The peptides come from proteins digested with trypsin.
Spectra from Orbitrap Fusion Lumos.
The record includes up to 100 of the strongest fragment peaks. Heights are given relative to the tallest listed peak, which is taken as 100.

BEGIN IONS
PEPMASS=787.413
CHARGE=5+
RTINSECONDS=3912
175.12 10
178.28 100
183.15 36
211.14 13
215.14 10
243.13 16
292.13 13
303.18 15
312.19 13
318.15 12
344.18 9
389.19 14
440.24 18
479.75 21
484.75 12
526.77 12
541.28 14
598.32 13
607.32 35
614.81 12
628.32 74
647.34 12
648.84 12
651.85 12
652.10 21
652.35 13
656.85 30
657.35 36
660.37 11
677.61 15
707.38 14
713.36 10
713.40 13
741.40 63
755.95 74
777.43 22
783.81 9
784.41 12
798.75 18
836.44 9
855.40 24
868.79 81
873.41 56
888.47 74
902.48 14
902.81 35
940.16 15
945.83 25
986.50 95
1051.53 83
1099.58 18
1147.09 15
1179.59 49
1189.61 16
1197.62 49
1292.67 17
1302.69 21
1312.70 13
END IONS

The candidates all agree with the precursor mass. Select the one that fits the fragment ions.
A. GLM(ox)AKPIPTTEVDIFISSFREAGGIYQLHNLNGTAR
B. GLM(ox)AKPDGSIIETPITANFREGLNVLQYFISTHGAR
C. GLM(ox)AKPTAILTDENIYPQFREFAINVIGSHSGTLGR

GLM(ox)AKPDGSIIETPITANFREGLNVLQYFISTHGAR (B). b and y ions matched: 4 for A, 23 for B and 7 for C.

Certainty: 0.99
Peak labels: 986.50: b10, 1051.53: y9, 868.79: y23³⁺, 628.32: y6, 888.47: y8, 741.40: y7, 873.41: b9, 1197.62: y21²⁺, 1179.59: y10, 183.15: int. PI-CO, 902.81: y24³⁺ M+1, 855.40: b9-H2O, 1302.69: y23²⁺, 440.24: y4, 1099.58: b11, 798.75: y21³⁺, 1292.67: y11, 243.13: int. IE, 1147.09: y20²⁺, 303.18: y3, 389.19: b4, 902.48: y24³⁺, 541.28: y5, 211.14: int. PI, 312.19: int. TPI, 292.13: int. QY, 484.75: b10-H2O²⁺, 614.81: b12²⁺, 318.15: b3, 175.12: y1, 215.14: int. IT, 344.18: int. IET, 836.44: y22³⁺, 783.81: prec-H2O⁵⁺